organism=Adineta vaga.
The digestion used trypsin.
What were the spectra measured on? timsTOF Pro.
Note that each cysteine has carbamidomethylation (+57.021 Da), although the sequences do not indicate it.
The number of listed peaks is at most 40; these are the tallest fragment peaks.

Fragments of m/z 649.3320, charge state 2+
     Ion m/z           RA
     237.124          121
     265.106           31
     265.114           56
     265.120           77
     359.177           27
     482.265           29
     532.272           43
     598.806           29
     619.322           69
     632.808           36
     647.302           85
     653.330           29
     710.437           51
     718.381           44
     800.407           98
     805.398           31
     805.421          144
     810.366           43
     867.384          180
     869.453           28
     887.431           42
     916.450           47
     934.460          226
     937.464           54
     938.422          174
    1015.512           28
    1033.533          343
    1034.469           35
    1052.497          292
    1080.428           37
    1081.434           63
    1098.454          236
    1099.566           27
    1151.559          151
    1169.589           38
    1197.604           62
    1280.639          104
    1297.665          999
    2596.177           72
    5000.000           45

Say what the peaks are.
482.27 -> y(4), 619.32 -> y(5) +H, 718.38 -> y(6) +V, 805.42 -> y(7) +S, 934.46 -> y(8) +E, 1033.53 -> y(9) +V, 598.81 -> y(10)++ +Y, 265.12 -> b(2) +TY, 1151.56 -> b(10), 916.45 -> y(8)-H2O, 1015.51 -> y(9)-H2O, 237.12 -> a(2)

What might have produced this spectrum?
TYVESVHTAYK, probability 0.90

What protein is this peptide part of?
alpha-L-rhamnosidase (EDS130_LOCUS19475, A0A814L1A8, Adineta ricciae), residues 632 to 642; it is shared, with other genes numbering 1.

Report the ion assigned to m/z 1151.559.
The peak at m/z 1151.559 comes from b(10), that is, the first 10 residues (TYVESVHTAY), charge 1+.

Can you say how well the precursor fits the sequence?
Compared with the calculated m/z (649.3248), the error amounts to +11.1 ppm.